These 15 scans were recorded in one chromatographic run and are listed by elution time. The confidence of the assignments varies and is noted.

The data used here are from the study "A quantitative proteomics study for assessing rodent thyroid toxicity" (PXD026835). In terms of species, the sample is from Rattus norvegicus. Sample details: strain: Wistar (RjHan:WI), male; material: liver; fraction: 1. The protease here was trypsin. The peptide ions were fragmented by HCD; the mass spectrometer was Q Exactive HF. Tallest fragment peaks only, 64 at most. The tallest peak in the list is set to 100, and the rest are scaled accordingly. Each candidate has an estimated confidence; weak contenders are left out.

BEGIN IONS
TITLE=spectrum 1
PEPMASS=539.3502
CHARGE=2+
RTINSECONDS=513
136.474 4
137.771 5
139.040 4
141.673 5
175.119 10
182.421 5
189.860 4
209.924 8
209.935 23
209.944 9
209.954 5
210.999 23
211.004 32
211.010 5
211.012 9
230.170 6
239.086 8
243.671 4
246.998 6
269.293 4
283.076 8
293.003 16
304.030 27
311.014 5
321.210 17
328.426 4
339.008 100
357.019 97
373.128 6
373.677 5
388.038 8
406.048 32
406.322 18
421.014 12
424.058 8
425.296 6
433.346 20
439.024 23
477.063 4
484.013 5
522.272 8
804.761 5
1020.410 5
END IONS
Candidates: unidentified
Measured neutral mass: 1076.686 Da

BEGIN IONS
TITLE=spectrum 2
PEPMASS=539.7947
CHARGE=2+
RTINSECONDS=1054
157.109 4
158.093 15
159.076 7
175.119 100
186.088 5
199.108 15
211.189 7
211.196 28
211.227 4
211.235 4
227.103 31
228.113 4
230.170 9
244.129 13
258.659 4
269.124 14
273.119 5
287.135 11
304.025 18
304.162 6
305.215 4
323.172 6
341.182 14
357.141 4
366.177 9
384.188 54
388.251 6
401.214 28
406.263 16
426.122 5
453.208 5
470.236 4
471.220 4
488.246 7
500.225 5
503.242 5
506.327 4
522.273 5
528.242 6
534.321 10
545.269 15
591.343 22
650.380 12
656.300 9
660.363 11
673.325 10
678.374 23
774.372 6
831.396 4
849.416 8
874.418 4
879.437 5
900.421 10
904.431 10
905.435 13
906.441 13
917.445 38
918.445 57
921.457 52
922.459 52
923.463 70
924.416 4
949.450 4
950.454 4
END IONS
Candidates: no peptide assigned
Measured neutral mass: 1077.575 Da

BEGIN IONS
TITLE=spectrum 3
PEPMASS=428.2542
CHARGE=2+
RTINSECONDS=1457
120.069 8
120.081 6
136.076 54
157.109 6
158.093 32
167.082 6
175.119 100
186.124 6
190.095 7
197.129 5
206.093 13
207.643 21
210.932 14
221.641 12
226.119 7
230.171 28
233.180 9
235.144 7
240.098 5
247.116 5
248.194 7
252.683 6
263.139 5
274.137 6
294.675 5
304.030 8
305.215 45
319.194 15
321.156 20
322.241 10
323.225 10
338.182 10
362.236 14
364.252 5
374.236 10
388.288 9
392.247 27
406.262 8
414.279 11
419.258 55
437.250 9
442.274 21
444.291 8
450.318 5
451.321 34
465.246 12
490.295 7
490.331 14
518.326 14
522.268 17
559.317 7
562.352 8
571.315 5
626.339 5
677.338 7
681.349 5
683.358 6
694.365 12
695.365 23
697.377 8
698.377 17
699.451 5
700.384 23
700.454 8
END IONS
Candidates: no reliable match
Measured neutral mass: 854.494 Da

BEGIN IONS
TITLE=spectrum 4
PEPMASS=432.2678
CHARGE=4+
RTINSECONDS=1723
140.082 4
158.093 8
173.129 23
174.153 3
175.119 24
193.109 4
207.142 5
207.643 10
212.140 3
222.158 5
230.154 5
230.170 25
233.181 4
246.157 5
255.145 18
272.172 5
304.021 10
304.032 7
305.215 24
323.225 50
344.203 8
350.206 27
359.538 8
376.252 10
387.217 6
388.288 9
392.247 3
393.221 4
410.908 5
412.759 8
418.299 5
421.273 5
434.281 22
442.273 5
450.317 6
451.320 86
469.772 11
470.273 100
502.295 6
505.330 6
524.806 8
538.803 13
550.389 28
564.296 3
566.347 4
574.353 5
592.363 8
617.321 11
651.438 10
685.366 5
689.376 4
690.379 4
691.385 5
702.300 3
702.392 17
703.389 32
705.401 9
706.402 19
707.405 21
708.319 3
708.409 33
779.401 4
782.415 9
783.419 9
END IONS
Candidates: no peptide assigned
Measured neutral mass: 1725.042 Da

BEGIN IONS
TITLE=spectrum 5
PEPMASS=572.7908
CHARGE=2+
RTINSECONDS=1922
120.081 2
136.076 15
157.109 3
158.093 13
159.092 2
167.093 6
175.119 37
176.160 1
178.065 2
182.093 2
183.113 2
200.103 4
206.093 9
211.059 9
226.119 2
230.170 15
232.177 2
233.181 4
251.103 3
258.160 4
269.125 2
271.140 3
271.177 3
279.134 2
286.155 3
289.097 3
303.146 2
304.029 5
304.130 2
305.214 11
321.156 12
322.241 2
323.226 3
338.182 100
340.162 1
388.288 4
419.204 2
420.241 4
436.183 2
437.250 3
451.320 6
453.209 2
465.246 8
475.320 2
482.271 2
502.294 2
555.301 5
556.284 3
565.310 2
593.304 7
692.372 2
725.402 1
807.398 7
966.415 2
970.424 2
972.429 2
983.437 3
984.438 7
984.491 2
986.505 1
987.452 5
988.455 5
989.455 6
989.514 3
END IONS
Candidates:
1. [+304.2071]-GWGSDYR (0.25)
Measured neutral mass: 1143.567 Da
Annotation: 175.119 y1 | 338.182 y2 | 453.209 y3 | 692.372 b4 | 807.398 b5 | 157.109 y1-H2O | 158.093 y1-NH3 | 321.156 y2-NH3 | 436.183 y3-NH3 | 136.076 imm(Y) | 159.092 imm(W) | 305.214 cleaved tag

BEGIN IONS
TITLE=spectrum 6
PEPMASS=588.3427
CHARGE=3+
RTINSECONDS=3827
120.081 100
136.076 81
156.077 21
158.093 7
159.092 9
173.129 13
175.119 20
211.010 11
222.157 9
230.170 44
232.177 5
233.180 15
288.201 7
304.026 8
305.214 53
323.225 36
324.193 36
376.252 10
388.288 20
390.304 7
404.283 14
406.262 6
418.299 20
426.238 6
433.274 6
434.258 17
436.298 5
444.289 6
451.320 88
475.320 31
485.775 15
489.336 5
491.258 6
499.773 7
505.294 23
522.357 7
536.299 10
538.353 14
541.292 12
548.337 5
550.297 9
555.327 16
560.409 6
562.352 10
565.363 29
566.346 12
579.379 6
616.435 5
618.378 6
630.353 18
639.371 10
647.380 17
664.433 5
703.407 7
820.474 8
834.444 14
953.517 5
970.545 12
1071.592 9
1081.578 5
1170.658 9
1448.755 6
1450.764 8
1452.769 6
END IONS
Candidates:
1. [+304.2071]-RADFGFTVNK[+304.2071] (0.90)
Elemental formula: C68[13C]14H129N17[15N]4O21
Share of listed intensity explained: 39%
Protein match: Sarcosine dehydrogenase, mitochondrial (Sardh, Q64380)
Measured neutral mass: 1762.006 Da
Order not fixed by the main ion series: R1-D3, F4-G5
Annotation: 451.320 y1 | 565.363 y2 | 664.433 y3 | 647.380 b3 | 324.193 b3 2+ | 426.238 b5 2+ | 499.773 b6 2+ | 550.297 b7 2+ | 548.337 y2-NH3 | 630.353 b3-NH3 | 834.444 b5-NH3 | 491.258 b6-NH3 2+ | 1081.578 b7-H2O | 541.292 b7-H2O 2+ | 120.081 imm(F) | 305.214 cleaved tag

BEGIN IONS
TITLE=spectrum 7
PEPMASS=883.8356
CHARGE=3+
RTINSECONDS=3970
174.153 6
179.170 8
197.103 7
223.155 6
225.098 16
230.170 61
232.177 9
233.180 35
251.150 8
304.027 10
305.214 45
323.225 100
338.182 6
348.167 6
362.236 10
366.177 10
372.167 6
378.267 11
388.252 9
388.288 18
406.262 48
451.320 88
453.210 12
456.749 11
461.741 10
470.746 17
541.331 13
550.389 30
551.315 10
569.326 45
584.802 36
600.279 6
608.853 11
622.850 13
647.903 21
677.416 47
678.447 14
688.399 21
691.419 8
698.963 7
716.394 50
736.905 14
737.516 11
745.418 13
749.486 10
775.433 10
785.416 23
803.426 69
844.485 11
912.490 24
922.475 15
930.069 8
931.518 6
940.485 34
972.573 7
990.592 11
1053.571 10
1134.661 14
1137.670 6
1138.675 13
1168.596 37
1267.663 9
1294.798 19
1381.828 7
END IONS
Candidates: unassigned
Measured neutral mass: 2648.485 Da

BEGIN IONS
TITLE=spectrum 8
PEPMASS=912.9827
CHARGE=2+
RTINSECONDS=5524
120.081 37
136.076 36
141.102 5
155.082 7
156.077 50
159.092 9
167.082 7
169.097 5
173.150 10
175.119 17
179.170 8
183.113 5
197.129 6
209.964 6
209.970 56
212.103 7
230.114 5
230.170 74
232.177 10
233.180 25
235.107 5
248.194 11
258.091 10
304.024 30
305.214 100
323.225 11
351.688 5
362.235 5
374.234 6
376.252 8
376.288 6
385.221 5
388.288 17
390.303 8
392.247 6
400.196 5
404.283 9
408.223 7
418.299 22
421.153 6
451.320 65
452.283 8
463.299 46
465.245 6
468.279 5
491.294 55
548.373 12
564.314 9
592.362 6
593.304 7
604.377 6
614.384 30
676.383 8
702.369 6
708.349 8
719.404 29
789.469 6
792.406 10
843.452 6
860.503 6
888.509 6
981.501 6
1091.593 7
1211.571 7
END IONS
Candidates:
1. [+304.2071]-WDLFAC[+57.0215]NYK[+304.2071] (0.35)
Measured neutral mass: 1823.951 Da
Annotation: 451.320 y1 | 614.384 y2 | 491.294 b1 | 719.404 b3 | 463.299 a1 | 120.081 imm(F) | 136.076 imm(Y) | 159.092 imm(W) | 305.214 cleaved tag

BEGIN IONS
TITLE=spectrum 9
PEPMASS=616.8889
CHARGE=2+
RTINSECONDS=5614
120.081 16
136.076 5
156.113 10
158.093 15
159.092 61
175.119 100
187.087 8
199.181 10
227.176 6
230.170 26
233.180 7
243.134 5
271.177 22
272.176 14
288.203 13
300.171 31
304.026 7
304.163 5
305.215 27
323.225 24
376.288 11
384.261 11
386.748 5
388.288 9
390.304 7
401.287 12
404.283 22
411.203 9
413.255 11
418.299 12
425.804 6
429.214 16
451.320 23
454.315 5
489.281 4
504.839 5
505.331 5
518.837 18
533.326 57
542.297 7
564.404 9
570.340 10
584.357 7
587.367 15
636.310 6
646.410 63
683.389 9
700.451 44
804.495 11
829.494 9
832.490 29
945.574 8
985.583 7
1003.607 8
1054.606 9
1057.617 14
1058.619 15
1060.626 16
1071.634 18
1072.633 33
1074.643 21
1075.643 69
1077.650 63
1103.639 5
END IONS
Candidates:
1. [+304.2071]-VEIWLIR (0.90)
Elemental formula: C53[13C]7H98N12[15N]2O13
Share of listed intensity explained: 56%
Measured neutral mass: 1231.763 Da
Order not fixed by the main ion series: none
Annotation: 175.119 y1 | 288.203 y2 | 401.287 y3 | 587.367 y4 | 700.451 y5 | 829.494 y6 | 404.283 b1 | 533.326 b2 | 646.410 b3 | 832.490 b4 | 945.574 b5 | 158.093 y1-NH3 | 271.177 y2-NH3 | 384.261 y3-NH3 | 570.340 y4-NH3 | 376.288 a1 | 505.331 a2 | 804.495 a4 | 199.181 LI-CO internal | 227.176 LI internal | 243.134 EI internal | 272.176 IW-CO internal | 300.171 IW internal | 411.203 EIW-H2O internal | 413.255 IWL internal | 429.214 EIW internal | 542.297 EIWL internal | 159.092 imm(W) | 305.215 cleaved tag

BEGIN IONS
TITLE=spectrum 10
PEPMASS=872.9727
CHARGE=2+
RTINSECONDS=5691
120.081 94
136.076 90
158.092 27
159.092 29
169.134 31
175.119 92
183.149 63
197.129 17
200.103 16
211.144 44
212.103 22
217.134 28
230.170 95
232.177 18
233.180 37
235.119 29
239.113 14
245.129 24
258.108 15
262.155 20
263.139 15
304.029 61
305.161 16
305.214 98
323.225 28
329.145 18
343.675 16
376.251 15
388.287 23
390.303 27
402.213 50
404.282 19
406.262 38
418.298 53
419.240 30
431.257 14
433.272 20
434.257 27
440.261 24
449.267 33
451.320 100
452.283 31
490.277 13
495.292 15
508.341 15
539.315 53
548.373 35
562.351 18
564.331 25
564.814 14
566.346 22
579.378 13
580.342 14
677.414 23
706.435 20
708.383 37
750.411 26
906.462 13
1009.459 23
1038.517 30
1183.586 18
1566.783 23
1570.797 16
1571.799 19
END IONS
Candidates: unassigned
Measured neutral mass: 1743.931 Da

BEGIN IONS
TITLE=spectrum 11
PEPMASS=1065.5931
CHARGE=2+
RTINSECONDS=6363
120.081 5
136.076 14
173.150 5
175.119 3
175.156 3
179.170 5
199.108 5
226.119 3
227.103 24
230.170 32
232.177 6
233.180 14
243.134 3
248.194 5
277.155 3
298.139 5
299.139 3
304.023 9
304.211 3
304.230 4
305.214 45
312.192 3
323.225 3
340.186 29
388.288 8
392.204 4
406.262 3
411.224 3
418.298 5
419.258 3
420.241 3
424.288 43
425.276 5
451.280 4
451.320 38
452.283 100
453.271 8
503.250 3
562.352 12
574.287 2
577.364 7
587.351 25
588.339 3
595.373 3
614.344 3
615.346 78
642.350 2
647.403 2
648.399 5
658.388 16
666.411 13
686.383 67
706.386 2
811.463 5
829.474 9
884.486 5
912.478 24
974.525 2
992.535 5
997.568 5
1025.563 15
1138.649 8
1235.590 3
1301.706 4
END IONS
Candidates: not identified
Measured neutral mass: 2129.172 Da

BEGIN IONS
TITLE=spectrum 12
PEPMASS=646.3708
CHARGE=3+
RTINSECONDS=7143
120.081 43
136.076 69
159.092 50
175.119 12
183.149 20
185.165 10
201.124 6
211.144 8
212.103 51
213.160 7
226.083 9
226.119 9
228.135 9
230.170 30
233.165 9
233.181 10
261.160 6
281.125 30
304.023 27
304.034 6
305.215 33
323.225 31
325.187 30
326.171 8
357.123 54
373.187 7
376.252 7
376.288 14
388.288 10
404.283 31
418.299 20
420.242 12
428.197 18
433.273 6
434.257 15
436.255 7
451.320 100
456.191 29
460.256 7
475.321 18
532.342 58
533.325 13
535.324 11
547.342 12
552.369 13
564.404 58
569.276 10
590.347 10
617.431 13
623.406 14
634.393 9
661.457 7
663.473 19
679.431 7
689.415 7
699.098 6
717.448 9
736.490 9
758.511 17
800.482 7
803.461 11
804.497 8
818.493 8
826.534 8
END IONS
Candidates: no peptide assigned
Measured neutral mass: 1936.091 Da

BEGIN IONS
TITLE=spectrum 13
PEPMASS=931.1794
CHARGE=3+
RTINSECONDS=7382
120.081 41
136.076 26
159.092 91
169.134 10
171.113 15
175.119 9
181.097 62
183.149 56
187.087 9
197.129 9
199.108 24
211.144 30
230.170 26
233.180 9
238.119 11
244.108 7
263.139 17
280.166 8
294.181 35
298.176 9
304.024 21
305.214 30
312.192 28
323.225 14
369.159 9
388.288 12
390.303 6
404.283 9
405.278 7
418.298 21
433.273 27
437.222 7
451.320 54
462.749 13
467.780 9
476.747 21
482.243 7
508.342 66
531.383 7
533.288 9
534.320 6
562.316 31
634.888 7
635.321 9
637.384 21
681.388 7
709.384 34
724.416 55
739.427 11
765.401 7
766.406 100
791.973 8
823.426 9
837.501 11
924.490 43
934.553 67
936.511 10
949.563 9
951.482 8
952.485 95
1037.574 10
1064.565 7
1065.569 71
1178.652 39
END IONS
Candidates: unassigned
Measured neutral mass: 2790.516 Da

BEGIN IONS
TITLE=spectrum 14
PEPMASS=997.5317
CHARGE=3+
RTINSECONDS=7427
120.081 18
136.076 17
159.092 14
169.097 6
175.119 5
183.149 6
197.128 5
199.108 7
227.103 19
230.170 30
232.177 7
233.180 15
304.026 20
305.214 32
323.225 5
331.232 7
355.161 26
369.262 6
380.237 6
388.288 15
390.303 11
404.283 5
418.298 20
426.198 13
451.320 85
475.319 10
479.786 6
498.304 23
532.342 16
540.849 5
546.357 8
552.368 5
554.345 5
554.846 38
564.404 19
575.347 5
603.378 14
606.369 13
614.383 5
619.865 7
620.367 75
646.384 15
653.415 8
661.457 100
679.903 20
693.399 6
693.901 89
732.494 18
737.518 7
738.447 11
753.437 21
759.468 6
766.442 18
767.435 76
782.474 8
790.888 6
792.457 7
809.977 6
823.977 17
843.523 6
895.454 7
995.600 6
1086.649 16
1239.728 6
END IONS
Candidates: unknown
Measured neutral mass: 2989.573 Da

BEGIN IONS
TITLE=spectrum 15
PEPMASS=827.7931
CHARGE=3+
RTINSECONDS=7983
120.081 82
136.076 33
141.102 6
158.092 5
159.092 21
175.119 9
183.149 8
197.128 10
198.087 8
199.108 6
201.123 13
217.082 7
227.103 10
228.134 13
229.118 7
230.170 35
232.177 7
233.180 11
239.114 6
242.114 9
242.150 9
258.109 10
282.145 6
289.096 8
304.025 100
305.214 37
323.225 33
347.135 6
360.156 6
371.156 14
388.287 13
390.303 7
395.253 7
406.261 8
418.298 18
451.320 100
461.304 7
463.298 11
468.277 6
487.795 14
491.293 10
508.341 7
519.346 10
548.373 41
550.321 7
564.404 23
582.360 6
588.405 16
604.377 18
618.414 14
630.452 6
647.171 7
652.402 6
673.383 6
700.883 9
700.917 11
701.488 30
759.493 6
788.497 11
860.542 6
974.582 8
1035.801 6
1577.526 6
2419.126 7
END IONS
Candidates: not identified
Measured neutral mass: 2480.357 Da